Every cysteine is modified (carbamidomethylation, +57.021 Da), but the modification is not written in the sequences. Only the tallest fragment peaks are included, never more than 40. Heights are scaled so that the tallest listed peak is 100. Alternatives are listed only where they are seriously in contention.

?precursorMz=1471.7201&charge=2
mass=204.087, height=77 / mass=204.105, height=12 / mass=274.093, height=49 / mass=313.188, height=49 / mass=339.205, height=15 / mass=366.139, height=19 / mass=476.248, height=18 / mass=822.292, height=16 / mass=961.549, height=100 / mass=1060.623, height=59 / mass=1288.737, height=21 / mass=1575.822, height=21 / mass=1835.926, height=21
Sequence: AQLYIDCDKMESAELDVPIQSIFTR [90%]
Mods: only the fixed ones
Theoretical neutral mass: 2941.4201 Da
Explained intensity: 64%
From protein: Thrombospondin-1 (Thbs1, P35441)
Species: Mus musculus
Measured neutral mass: 2941.426 Da
Order not fixed by the main ion series: A1-L3, I5-K9, M10-E11, S12-E14, L15-D16, P18-R25
Marked peaks: y8+ at 961.549 | y9+ at 1060.623 | y11+ at 1288.737 | y14+ at 1575.822 | y16+ at 1835.926 | b3+ at 313.188 | b4+ at 476.248 | PIQ internal at 339.205

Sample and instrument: Source species: Mus musculus. Experimental condition: strain: GAN-KP gastric cancer cells; material: extracellular vesicles from conditioned medium. The proteins were cleaved with trypsin. Spectra from Q Exactive.